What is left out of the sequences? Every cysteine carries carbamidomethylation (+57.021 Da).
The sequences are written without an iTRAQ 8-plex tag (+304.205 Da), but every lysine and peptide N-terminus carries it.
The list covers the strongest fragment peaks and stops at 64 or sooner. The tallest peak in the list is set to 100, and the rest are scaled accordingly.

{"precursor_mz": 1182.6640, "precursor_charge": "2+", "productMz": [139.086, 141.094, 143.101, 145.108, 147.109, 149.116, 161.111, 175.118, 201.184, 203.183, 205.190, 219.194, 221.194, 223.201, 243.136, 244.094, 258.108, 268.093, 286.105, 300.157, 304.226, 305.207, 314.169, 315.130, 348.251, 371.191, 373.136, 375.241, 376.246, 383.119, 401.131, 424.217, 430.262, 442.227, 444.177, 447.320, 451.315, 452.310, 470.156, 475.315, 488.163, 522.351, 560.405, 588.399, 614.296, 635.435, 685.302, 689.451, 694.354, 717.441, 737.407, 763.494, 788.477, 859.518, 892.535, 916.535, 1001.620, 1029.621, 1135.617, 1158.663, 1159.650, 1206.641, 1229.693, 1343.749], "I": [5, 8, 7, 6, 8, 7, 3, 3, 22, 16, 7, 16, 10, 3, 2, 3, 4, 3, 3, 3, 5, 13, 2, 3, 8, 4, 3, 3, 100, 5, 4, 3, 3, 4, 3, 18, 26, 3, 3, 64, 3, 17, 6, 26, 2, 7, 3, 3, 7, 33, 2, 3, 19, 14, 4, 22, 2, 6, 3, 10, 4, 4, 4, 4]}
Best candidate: AVIEAAGLEANEEQLAK, 0.99
Formula: C89[13C]14H174N26[15N]2O34
Monoisotopic mass: 2363.3158 Da
Precursor error: -1.0 ppm
Intensity explained: 67%
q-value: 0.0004
Source protein: Uncharacterized protein (PTTT1_LOCUS20092, A0A8J9TBP3)
Location: 24-40
Taxon: Phaeodactylum tricornutum
Residues the ladder does not order: none
Fragment assignments: 258.108 (int(EQ)), 314.169 (int(IEA)), 315.130 (int(EAN)), 348.251 (a(1)), 371.191 (int(EQL)), 373.136 (int(NEE)), 376.246 (b(1)), 442.227 (int(EQLA)), 447.320 (a(2)), 451.315 (y(1)), 475.315 (b(2)), 522.351 (y(2)), 560.405 (a(3)), 588.399 (b(3)), 635.435 (y(3)), 717.441 (b(4)), 763.494 (y(4)), 788.477 (b(5)), 859.518 (b(6)), 892.535 (y(5)), 916.535 (b(7)), 1001.620 (a(8)), 1029.621 (b(8)), 1135.617 (y(7)), 1158.663 (b(9)), 1229.693 (b(10)), 1343.749 (b(11))

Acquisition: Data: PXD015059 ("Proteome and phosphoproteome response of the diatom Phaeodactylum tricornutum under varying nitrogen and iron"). The sample originates from Phaeodactylum tricornutum. Recorded for this sample: material: cells. Proteins were subjected to digestion with trypsin. The mass spectrometer used for acquisition was LTQ Orbitrap Velos.